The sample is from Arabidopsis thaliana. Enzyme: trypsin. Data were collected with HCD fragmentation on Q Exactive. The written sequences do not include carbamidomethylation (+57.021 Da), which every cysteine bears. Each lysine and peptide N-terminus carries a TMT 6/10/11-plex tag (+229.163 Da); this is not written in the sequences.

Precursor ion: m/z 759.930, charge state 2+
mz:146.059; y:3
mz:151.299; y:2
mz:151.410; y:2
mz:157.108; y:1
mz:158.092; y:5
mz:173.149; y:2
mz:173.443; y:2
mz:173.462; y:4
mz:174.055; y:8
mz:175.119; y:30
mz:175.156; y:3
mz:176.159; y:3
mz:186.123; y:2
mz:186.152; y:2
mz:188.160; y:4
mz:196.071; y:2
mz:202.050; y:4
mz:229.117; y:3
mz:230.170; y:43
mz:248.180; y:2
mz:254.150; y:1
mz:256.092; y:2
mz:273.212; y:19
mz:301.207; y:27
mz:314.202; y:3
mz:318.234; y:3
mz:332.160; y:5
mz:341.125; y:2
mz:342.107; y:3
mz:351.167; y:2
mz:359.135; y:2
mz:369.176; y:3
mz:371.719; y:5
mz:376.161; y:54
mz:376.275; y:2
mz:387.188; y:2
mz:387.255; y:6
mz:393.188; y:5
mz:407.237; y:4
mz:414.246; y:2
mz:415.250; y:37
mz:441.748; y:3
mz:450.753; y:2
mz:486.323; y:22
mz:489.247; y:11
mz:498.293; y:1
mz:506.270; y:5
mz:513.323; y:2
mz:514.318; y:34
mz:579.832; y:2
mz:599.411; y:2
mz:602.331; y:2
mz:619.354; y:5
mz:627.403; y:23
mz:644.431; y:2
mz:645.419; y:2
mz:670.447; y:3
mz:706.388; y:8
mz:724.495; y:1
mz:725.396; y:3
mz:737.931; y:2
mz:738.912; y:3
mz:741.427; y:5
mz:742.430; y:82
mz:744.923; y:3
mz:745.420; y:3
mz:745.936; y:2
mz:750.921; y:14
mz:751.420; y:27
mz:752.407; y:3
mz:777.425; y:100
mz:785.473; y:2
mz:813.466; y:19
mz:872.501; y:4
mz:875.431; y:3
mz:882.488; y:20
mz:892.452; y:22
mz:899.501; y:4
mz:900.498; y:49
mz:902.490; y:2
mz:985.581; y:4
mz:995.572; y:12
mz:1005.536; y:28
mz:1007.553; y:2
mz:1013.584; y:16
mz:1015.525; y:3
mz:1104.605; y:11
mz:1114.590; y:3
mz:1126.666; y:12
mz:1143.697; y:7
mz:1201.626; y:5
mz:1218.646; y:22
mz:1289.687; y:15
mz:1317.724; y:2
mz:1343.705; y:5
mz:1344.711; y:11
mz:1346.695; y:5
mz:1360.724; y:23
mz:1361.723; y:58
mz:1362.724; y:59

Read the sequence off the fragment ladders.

Precursor at m/z 759.930 and 2+, hence neutral mass 1517.845 Da.

y ions in order from the C-terminus, measured from water plus a proton (19.018):
y1 175.119: +156.101 = R
y? 393.188: +218.069 = possibly A + M(+15.99), or M + S
y? 506.270: +113.082 = L/I
y? 619.354: +113.084 = L/I
y? 706.388: +87.034 = S
y? 777.425: +71.037 = A
y? 892.452: +115.027 = D
y? 1005.536: +113.084 = L/I
y? 1104.605: +99.069 = V
y? 1218.646: +114.041 = N
Last y ion to whole peptide (MH+): 300.21 = A with the terminal +229.16

b series, N-terminal end first, starting from the mass of a proton (1.007):
b1 301.207: +300.200 = A with the terminal +229.16
b2 415.250: +114.043 = N
b3 514.318: +99.068 = V
b4 627.403: +113.085 = L/I
b5 742.430: +115.027 = D
b6 813.466: +71.036 = A
b7 900.498: +87.032 = S
b8 1013.584: +113.086 = L/I
b9 1126.666: +113.082 = L/I
Last b -> MH+ - H2O (whole peptide): 374.18 = an unassigned stretch

Reading, N- to C-terminus: ANVLDASLL<gap 218.069>R (unresolved stretches are given as masses). L is written for L/I.

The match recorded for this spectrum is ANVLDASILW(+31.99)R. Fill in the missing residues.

218.069 = W(+31.99) (calculated 218.069)
The whole peptide comes to 1517.840 Da, against 1517.845 measured.

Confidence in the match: 90%
Labelled peaks: 175.119 = y1 +R | 393.188 = y2 +W(+31.99) | 506.270 = y3 +L | 619.354 = y4 +I | 706.388 = y5 +S | 777.425 = y6 +A | 892.452 = y7 +D | 1005.536 = y8 +L | 1104.605 = y9 +V | 1218.646 = y10 +N | 301.207 = b1 +A | 415.250 = b2 +N | 514.318 = b3 +V | 627.403 = b4 +L | 742.430 = b5 +D | 813.466 = b6 +A | 900.498 = b7 +S | 1013.584 = b8 +I | 1126.666 = b9 +L | 157.108 = y1-H2O | 158.092 = y1-NH3 | 376.161 = y2-NH3 | 489.247 = y3-NH3 | 602.331 = y4-NH3 | 875.431 = y7-NH3 | 1201.626 = y10-NH3 | 725.396 = b5-NH3 | 882.488 = b7-H2O | 995.572 = b8-H2O | 273.212 = a1 | 387.255 = a2 | 486.323 = a3 | 599.411 = a4 | 785.473 = a6 | 872.501 = a7 | 985.581 = a8 | 750.921 = precursor-H2O(2+) | 751.420 = precursor-NH3(2+) | 229.117 = internal LD | 332.160 = internal LW(+31.99) | 387.188 = internal LDAS | 230.170 = tag ion